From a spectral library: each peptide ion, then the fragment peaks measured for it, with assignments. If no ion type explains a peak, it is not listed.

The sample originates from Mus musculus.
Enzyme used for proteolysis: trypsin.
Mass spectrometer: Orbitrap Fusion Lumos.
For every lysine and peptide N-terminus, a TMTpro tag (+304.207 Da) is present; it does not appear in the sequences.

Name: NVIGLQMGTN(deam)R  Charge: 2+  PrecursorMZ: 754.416
112.087	6	immonium R-NH3
158.092	9	y1-NH3
175.119	100	y1
242.149	6	int. LQ
273.119	13	y2-NH3
290.145	6	y2
299.171	12	int. GLQ
305.214	20	intact tag
374.167	5	y3-NH3
391.262	9	a1
412.254	5	int. IGLQ
419.256	65	b1
431.187	10	y4-NH3
448.214	18	y4
490.330	26	a2
518.325	57	b2
562.228	11	y5-NH3
579.254	12	y5
603.414	7	a3
631.408	38	b3
688.430	44	b4
690.287	10	y6-NH3
707.312	12	y6
773.519	10	a5
801.512	28	b5
820.395	6	y7
860.393	9	y8-NH3
877.416	43	y8
901.573	4	a6
929.570	21	b6
973.473	4	y9-NH3
990.500	46	y9
1060.607	8	b7
1089.567	29	y10
P(correct): 99%

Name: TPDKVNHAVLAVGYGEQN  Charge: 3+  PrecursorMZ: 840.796
110.071	7	immonium H
136.075	6	immonium Y
159.076	3	int. GE-CO
187.070	9	int. GE
193.097	3	int. GY-CO
221.091	3	int. GY
240.097	5	int. EQ-H2O
243.108	20	y2-H2O
258.107	3	int. EQ
261.118	12	y2
297.118	3	int. GEQ-H2O
305.213	7	intact tag
315.128	8	int. GEQ
350.134	3	int. YGE
406.260	13	b1
447.183	3	y4
478.193	3	int. YGEQ
575.357	7	b5++
618.338	5	b3
646.414	3	int. KVN
667.263	5	y6
727.915	3	b8-NH3++
777.451	4	b9-NH3++
833.984	3	b10-NH3++
1066.111	3	b15++
1263.749	33	b6
1372.815	14	a7
1400.808	69	b7
1443.848	4	a8
1471.845	100	b8
1542.919	6	a9
1570.913	100	b9
1656.004	6	a10
1683.997	76	b10
1755.033	59	b11
1854.099	12	b12
1911.121	13	b13
P(correct): 99%